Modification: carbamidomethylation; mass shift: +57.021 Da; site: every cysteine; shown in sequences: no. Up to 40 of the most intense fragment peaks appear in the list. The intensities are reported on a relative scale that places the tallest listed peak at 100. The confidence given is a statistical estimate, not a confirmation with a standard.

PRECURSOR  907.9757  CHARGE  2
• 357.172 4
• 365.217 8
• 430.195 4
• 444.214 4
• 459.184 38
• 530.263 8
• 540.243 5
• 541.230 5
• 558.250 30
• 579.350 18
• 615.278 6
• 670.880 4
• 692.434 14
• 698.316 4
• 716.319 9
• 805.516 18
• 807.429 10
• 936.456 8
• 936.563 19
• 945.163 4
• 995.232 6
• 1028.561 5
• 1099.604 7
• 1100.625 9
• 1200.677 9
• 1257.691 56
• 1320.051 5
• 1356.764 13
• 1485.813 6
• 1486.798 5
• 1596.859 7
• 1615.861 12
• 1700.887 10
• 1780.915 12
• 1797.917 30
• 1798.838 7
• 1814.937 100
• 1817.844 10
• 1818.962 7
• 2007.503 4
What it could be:
#1 NSQEVGTYMLLK[hydroxyisobutyryl]FAK: very likely
Mods: hydroxyisobutyrylation on K12
Formula: C82H131N19O25S
Calculated mass: 1813.9284 Da
Backbone bonds with an ion: 12 of 14
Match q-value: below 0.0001
Precursor neutral mass: 1813.937 Da
Stretches of unproven order: F13-K15
Explained peaks: y3+ +FAK = 365.217 | y4+ +K[hydroxyisobutyryl] = 579.350 | y5+ +L = 692.434 | y6+ +L = 805.516 | y7+ +M = 936.563 | y8+ +Y = 1099.604 | y9+ +T = 1200.677 | y10+ +G = 1257.691 | y11+ +V = 1356.764 | y12+ +E = 1485.813 | y13++ +Q = 807.429 | y14+ +S = 1700.887 | b4+ = 459.184 | b5+ +V = 558.250 | b6+ +G = 615.278 | b7+ +T = 716.319 | y13-NH3+ = 1596.859 | b5-H2O+ = 540.243 | b5-NH3+ = 541.230 | b7-H2O+ = 698.316 | prec+ = 1814.937

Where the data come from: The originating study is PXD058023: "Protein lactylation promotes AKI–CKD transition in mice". The sample derives from Mus musculus. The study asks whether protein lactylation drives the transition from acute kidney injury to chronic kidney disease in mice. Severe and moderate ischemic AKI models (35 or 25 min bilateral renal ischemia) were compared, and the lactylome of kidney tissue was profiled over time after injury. Proteolysis: trypsin. The instrument in this experiment was timsTOF Pro. Fragment peaks have been charge-reduced to 1+ wherever their charge could be determined.